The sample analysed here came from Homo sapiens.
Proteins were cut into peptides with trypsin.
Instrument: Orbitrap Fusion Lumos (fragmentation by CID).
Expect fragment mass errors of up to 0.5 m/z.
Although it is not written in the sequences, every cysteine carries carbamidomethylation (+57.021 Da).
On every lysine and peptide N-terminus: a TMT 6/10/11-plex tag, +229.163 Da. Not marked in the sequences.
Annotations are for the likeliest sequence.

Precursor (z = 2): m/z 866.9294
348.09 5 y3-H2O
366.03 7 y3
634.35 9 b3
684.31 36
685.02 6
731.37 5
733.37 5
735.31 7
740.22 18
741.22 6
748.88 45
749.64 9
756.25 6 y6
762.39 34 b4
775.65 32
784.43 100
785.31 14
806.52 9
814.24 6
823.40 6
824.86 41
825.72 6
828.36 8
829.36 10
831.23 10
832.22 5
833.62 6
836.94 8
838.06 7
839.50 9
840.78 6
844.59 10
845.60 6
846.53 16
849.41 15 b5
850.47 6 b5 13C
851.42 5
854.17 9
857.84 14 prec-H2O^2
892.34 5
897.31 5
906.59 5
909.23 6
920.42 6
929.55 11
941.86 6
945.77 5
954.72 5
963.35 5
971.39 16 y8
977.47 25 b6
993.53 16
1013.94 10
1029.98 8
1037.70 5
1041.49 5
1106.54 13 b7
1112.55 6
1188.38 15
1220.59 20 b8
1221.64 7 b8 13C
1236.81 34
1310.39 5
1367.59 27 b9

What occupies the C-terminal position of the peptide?
F = phenylalanine.

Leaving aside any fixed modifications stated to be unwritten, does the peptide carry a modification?
No modifications to list.

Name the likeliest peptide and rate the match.
YQLQSQENFEAF
Chance of being right: 99%